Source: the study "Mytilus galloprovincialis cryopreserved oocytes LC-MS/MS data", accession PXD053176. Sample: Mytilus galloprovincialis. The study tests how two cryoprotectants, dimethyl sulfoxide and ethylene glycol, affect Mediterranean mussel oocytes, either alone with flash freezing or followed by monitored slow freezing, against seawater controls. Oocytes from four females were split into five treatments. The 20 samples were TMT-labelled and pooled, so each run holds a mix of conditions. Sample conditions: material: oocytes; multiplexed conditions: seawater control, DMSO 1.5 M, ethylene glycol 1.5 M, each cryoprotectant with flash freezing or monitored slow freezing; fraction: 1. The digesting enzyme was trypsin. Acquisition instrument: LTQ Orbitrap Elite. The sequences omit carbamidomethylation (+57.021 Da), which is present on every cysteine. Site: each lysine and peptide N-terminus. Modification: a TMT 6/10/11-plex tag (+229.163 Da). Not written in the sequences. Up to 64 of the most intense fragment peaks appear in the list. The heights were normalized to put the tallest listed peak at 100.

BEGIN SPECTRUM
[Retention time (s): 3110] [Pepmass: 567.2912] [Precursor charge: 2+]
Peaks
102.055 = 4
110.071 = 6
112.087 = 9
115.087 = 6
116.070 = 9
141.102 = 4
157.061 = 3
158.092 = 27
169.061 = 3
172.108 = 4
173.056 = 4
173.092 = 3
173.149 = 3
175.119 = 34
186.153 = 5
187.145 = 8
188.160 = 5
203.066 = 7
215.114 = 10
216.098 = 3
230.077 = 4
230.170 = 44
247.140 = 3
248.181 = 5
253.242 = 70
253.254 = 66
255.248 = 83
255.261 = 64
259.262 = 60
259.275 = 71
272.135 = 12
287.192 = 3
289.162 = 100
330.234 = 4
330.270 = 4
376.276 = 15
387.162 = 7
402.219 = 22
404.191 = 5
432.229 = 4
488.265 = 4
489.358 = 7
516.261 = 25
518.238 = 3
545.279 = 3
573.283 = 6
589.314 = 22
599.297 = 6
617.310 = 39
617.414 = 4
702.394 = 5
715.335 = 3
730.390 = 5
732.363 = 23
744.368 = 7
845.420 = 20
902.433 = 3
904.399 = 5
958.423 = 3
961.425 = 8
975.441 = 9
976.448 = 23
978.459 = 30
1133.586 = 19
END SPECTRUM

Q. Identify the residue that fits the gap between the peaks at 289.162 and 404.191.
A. A difference of 115.029 is observed; it matches aspartate (D), residue mass 115.027.

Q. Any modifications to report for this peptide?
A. No.

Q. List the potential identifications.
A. GDNTLDGGR
Estimated probability: 0.99

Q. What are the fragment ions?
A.
112.087 → imm. R-NH3
158.092 → y1-NH3
175.119 → y1
215.114 → y2-NH3
230.077 → int. DGG
230.170 → intact tag
272.135 → y3-NH3
287.192 → b1
289.162 → y3
387.162 → y4-NH3
402.219 → b2
404.191 → y4
488.265 → a3
516.261 → b3
589.314 → a4
599.297 → b4-H2O
617.310 → b4
702.394 → a5
715.335 → y7-NH3
730.390 → b5
732.363 → y7
845.420 → b6
902.433 → b7

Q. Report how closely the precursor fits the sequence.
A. Calculated m/z: 567.2911; error: +0.3 ppm.